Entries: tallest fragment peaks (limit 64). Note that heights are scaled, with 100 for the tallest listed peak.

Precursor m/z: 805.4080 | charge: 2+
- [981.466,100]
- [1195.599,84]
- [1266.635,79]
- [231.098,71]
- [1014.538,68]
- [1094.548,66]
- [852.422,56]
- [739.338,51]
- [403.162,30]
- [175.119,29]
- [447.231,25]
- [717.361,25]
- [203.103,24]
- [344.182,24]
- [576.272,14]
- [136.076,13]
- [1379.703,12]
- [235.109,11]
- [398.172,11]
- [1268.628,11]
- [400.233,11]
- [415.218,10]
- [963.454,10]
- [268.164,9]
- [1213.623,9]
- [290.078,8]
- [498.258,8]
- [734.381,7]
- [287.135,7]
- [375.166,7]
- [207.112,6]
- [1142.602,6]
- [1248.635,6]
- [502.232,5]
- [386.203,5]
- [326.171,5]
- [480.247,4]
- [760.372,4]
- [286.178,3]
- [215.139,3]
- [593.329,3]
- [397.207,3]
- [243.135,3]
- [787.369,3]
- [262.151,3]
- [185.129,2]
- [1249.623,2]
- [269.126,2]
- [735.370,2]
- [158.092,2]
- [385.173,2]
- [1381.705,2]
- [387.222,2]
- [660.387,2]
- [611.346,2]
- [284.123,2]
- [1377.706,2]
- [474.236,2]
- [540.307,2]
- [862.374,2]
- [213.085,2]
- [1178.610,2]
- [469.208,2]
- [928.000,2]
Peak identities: {"y1": 175.119, "y2": 262.151, "y4": 447.231, "y5": 576.272, "y6": 739.338, "y7": 852.422, "y8": 981.466, "y9": 1094.548, "y10": 1195.599, "y11": 1266.635, "b2": 231.098, "b3": 344.182, "b4": 415.218, "y1-NH3": 158.092, "y8-H2O": 963.454, "b2-H2O": 213.085, "b3-H2O": 326.171, "b4-H2O": 397.207, "b5-H2O": 498.258, "b6-H2O": 611.346, "a2": 203.103, "a4": 387.222, "internal IA": 185.129, "internal TL": 215.139, "internal EI": 243.135, "internal IAT-H2O": 268.164, "internal IAT": 286.178, "Y immonium": 136.076}
Rank 1: TEIATLELYEGQSR
P(correct): 99%
Alternatives: none found
Modifications: none; Calculated monoisotopic mass: 1608.7995 Da; Error: +1.2 ppm; Intensity explained: 71%; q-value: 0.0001; Organism: Trichoplusia ni; Precursor neutral mass: 1608.801 Da; Order not fixed by the main ion series: T1-E2, G11-Q12

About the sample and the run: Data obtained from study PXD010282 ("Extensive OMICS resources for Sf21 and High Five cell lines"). Organisms in this study: Spodoptera frugiperda and Trichoplusia ni. Sample details: strain: High Five; material: cells; extract: tryptic peptides, high pH reversed-phase prefractionated; method: MaxQuant Andromeda peak list, HCD FTMS. Peptides were produced with trypsin as the protease. Peaks come from MaxQuant's processed lists, in which most multiply charged fragments are given as 1+.